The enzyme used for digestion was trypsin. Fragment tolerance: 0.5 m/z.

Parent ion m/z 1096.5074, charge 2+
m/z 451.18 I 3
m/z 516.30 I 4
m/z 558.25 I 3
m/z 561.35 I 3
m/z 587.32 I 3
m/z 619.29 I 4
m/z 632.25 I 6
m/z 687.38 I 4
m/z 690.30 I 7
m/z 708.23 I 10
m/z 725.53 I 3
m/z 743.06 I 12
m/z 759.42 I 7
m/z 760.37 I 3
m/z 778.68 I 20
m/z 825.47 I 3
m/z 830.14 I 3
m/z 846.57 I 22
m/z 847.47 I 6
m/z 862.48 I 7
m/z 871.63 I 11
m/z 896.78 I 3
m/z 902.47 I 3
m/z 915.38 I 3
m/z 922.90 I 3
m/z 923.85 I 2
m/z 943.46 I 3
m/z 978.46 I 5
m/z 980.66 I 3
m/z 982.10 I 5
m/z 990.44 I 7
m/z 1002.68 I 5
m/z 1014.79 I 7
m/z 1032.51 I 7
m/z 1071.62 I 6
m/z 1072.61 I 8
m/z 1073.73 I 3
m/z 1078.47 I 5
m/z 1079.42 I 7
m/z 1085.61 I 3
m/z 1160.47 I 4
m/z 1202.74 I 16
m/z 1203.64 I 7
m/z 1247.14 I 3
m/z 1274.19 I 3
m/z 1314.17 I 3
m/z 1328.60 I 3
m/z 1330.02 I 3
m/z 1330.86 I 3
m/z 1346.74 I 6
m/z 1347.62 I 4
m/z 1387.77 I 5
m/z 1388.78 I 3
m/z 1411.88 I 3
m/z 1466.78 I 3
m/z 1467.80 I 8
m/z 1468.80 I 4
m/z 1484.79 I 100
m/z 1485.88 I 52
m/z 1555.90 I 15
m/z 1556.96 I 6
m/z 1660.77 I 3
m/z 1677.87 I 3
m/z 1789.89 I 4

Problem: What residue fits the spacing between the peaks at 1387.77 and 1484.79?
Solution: With a residue mass of 97.05, proline (P) matches the gap of 97.02.

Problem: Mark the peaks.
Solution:
451.18 b4
516.30 y4
619.29 b6-H2O
690.30 b7-H2O
708.23 b7
743.06 y13²⁺
759.42 y6
760.37 y6 isotope
778.68 y14²⁺
846.57 y7
847.47 y7 isotope
862.48 b9
871.63 y16²⁺
990.44 b10
1002.68 y18²⁺
1032.51 y8
1071.62 y9-H2O
1072.61 y9-NH3
1073.73 y9-NH3 isotope
1085.61 b11-H2O
1160.47 b12
1202.74 y10
1203.64 y10 isotope
1328.60 b13-H2O
1346.74 b13
1347.62 b13 isotope
1387.77 y12
1388.78 y12 isotope
1466.78 y13-H2O
1467.80 y13-NH3
1468.80 y13-NH3 isotope
1484.79 y13
1485.88 y13 isotope
1555.90 y14
1556.96 y14 isotope
1789.89 b17

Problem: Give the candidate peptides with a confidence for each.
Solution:
1. GMFDGEAPGQIGWSNELQQK (prob. 99%)

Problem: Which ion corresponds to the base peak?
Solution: m/z 1484.79 represents y13, namely the last 13 residues (PGQIGWSNELQQK), charge 1+.

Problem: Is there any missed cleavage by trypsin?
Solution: There are none.